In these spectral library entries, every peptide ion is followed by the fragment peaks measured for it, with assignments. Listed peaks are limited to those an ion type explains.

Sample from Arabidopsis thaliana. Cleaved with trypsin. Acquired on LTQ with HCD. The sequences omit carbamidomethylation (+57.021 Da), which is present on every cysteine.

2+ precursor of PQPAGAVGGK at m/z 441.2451
    101.071, int 6 <immonium Q>
    129.102, int 50 <y1-18>
    130.086, int 15 <y1-17>
    147.112, int 39 <y1>
    198.123, int 36 <a2>
    204.134, int 5 <y2>
    226.118, int 80 <b2>
    261.155, int 18 <y3>
    297.155, int 22 <internal QPA>
    328.687, int 9 <y8^2+>
    360.224, int 14 <y4>
    396.224, int 15 <internal PAGAV>
    488.283, int 15 <y6>
    559.315, int 9 <y7>
    656.371, int 100 <y8>
Probability correct: 0.99

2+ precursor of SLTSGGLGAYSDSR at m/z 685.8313
    136.075, int 100 <immonium Y>
    173.128, int 64 <a2>
    175.119, int 30 <y1>
    201.123, int 51 <b2>
    262.151, int 40 <y2>
    627.272, int 19 <y5>
    755.330, int 63 <y7>
    925.434, int 18 <y9>
    982.457, int 31 <y10>
    1069.483, int 25 <y11>
Probability correct: 0.99

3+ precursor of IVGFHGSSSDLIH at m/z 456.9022
    110.071, int 59 <immonium H>
    120.081, int 44 <immonium F>
    156.076, int 100 <y1>
    185.164, int 45 <a2>
    195.148, int 76 <b2-18>
    213.159, int 8 <b2>
    269.159, int 10 <y2>
    342.153, int 7 <internal GFH>
    476.727, int 18 <y9^2+>
    578.772, int 7 <y11^2+>
    628.309, int 8 <y12^2+>
    815.380, int 10 <y8>
Probability correct: 0.99

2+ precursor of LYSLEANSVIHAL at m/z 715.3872
    110.071, int 12 <immonium H>
    136.076, int 94 <immonium Y>
    249.159, int 100 <a2>
    277.154, int 46 <b2>
    322.186, int 7 <y3-18>
    330.164, int 9 <internal SLE>
    340.197, int 50 <y3>
    346.176, int 32 <b3-18>
    364.187, int 26 <b3>
    453.283, int 22 <y4>
    639.382, int 8 <y6>
    753.431, int 10 <y7>
    824.461, int 21 <y8>
    935.490, int 9 <y9-18>
    953.504, int 21 <y9>
    1066.588, int 7 <y10>
    1153.618, int 27 <y11>
Probability correct: 0.99

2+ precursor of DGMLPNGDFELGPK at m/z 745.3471
    104.053, int 25 <immonium M>
    120.081, int 100 <immonium F>
    129.102, int 5 <y1-18>
    130.086, int 4 <y1-17>
    147.112, int 7 <y1>
    276.099, int 4 <a3>
    301.186, int 3 <y3>
    304.095, int 32 <b3>
    414.268, int 3 <y4>
    528.754, int 2 <y10-17^2+>
    537.266, int 14 <y10^2+>
    690.370, int 3 <y6>
    862.426, int 4 <y8>
    976.474, int 6 <y9>
    1073.521, int 27 <y10>
    1374.658, int 3 <y13>
Probability correct: 0.90